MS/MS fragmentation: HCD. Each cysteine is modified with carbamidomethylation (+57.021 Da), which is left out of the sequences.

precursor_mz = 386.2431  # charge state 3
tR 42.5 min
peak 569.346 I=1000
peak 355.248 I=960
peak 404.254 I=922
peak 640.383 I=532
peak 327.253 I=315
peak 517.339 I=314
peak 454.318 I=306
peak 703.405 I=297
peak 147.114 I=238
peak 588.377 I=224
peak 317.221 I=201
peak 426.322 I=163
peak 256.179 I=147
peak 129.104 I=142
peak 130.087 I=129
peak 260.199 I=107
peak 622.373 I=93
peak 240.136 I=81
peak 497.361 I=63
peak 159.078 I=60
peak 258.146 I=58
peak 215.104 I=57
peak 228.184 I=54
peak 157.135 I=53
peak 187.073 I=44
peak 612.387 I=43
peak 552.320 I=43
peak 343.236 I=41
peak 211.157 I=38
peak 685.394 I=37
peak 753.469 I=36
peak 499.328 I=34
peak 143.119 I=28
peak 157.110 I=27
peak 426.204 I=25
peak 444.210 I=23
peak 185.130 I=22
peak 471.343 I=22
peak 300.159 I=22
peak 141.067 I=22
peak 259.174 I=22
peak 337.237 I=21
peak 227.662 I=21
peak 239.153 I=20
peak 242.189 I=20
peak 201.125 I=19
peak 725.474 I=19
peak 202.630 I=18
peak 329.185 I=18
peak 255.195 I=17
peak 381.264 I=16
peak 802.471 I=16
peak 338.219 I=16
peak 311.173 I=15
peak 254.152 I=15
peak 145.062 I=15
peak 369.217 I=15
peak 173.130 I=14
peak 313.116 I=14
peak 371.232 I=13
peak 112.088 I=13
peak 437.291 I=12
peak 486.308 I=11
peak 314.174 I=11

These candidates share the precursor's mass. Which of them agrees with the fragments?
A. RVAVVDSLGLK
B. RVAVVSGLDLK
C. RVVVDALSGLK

RVVVDALSGLK, candidate C. b and y ion matches: 7 for A, 4 for B and 17 for C.

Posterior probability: 99%
What each peak is:
569.346 b5
355.248 b3
404.254 y4
640.383 b6
327.253 a3
517.339 y5
454.318 b4
703.405 y7
147.114 y1
588.377 y6
317.221 y3
426.322 a4
256.179 b2
129.104 y1-H2O
130.087 y1-NH3
260.199 y2
622.373 b6-H2O
240.136 LSG-H2O internal
159.078 DA-CO internal
258.146 LSG internal
215.104 VD internal
228.184 a2
157.135 AL-CO internal
187.073 DA internal
612.387 a6
552.320 b5-NH3
685.394 y7-H2O
753.469 b7
499.328 y5-H2O
185.130 AL internal
300.159 DAL internal
259.174 y5(2+)
337.237 b3-H2O
227.662 b4(2+)
239.153 b2-NH3
242.189 y2-H2O
201.125 LS internal
725.474 a7
202.630 y4(2+)
329.185 ALSG internal
802.471 y8
338.219 b3-NH3
145.062 SG internal
173.130 LS-CO internal
371.232 LSGL internal
112.088 R-NH3 immonium
437.291 b4-NH3
314.174 VVD internal